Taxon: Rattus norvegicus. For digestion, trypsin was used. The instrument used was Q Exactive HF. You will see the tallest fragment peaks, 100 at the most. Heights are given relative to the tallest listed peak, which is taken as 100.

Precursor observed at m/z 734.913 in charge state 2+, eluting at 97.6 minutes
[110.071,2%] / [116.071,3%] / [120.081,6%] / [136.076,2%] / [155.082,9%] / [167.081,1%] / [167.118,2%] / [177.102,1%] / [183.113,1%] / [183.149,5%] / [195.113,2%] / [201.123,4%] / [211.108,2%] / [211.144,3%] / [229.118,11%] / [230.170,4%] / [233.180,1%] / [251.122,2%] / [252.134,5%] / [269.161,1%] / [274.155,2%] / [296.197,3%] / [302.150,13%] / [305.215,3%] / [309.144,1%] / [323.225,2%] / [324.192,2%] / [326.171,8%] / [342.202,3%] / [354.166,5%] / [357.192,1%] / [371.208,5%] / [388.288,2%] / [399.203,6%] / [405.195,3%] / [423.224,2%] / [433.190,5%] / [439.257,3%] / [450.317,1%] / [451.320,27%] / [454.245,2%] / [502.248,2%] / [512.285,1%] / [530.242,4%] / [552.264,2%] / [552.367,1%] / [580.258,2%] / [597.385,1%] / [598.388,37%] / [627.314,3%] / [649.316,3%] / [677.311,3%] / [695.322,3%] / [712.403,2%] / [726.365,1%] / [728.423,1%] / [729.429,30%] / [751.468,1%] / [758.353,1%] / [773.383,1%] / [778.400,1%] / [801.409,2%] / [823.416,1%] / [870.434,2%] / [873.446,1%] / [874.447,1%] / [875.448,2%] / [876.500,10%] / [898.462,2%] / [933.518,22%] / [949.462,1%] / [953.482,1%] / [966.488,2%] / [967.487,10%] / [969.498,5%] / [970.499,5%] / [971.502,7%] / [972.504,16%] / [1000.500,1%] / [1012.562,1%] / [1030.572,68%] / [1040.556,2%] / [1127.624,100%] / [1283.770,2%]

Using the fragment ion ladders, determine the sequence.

With m/z 734.913 and charge 2+, the precursor has a neutral mass of 1467.811 Da.

y ladder from the C-terminus, baseline water + proton = 19.018:
y1 451.320: +432.302 = K(+304.21)
y2 598.388: +147.068 = F
y3 729.429: +131.041 = M
y4 876.500: +147.071 = F
y5 933.518: +57.018 = G
y6 1030.572: +97.054 = P
y7 1127.624: +97.052 = P
Intact peptide (MH+) less the final y ion: 341.19 = a gap, not read here

In the b series, reading runs from the N-terminus and begins at a proton (1.007):
b2 229.118: +228.111 = a gap that could be D + L/I, or E + V, or M + P
b3 342.202: +113.084 = L/I
b4 439.257: +97.055 = P

Sequence with mass gaps: {228.111}LPPGFMFK(+304.21). Each L may be isoleucine.

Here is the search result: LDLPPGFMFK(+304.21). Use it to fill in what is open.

- LD: calculated 228.111, observed 228.111
Peptide mass: 1467.812 Da (calculated).

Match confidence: very high
Marked peaks: y7 (1127.624) | y6 (1030.572) | y2 (598.388) | y3 (729.429) | y1 (451.320) | y5 (933.518) | int. PGF (302.150) | b2 (229.118) | y4 (876.500) | int. PG (155.082) | int. DLP (326.171) | int. PPGF (399.203) | F immonium (120.081) | int. PPG (252.134) | int. LP-28 (183.149) | int. PGFM (433.190) | int. PPGFM (530.242) | a2 (201.123) | b3 (342.202) | whole tag (305.215) | int. PPGFMF (677.311) | int. LP (211.144) | b4 (439.257) | int. PGFMF (580.258) | b2-18 (211.108) | y3-17 (712.403) | int. PP (195.113) | int. PP-28 (167.118) | b3-18 (324.192) | int. DLPP (423.224) | b9-18 (1000.500)